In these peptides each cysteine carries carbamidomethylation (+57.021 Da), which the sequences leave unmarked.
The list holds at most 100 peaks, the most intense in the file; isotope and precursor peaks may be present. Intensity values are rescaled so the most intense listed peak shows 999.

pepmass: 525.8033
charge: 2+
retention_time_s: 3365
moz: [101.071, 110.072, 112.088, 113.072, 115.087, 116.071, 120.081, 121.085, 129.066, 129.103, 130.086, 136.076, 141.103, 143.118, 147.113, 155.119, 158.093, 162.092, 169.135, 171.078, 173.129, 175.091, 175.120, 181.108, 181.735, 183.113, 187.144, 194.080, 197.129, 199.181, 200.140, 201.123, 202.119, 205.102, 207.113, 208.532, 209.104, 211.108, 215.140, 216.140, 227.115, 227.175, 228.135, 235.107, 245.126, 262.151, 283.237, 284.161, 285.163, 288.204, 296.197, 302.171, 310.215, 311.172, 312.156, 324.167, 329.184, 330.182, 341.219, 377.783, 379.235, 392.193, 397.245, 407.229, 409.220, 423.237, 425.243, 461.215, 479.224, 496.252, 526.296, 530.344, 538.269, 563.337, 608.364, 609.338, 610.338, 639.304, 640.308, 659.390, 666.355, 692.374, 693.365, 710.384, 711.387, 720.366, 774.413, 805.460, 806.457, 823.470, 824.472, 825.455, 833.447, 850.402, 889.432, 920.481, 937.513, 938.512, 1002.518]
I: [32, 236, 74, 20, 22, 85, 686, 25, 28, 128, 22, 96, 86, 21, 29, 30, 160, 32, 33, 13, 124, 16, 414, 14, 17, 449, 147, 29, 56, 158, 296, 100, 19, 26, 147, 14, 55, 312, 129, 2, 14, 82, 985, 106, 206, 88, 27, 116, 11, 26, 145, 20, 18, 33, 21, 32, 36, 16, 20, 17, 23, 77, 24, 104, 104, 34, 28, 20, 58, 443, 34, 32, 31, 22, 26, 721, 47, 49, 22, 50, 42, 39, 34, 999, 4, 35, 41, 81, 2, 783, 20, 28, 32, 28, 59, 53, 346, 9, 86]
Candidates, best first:
- LNLTLSFSR (confident)
Calculated monoisotopic mass: 1049.5869 Da; Precursor error: +4.9 ppm; Explained intensity: 78%; Cleavages seen: 8 of 8; Source protein: ABC transporter ATP-binding protein (FUT82_10525, A0A0B7GYV7); Observed mass: 1049.592 Da
Marked peaks: 112.088 imm. R-NH3; 120.081 imm. F; 121.085 imm. F 13C; 158.093 y1-NH3; 173.129 int LS-CO; 175.120 y1; 183.113 int LS-H2O; 187.144 int LT-CO; 197.129 int LT-H2O; 200.140 a2; 201.123 int LS; 207.113 int SF-CO; 211.108 b2-NH3; 215.140 int LT; 228.135 b2; 235.107 int SF; 245.126 y2-NH3; 262.151 y2; 284.161 int TLS-H2O; 285.163 int TLS-H2O 13C; 302.171 int TLS; 311.172 int NLT-H2O; 329.184 int NLT; 341.219 b3; 392.193 y3-NH3; 409.220 y3; 425.243 b4-NH3; 479.224 y4-NH3; 496.252 y4; 609.338 y5; 610.338 y5 13C; 692.374 y6-H2O; 693.365 y6-NH3; 710.384 y6; 711.387 y6 13C; 805.460 y7-H2O; 806.457 y7-H2O 13C; 823.470 y7; 824.472 y7 13C; 920.481 y8-NH3; 937.513 y8; 938.512 y8 13C

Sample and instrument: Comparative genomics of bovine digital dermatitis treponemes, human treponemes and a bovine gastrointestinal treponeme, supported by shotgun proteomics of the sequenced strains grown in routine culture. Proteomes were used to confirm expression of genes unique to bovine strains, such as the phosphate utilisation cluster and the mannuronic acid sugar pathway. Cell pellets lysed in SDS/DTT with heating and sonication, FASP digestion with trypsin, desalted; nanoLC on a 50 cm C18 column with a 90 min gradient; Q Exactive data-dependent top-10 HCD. Recorded for this sample: material: cell pellet. Enzyme used for proteolysis: trypsin. Mass spectrometer: Q Exactive.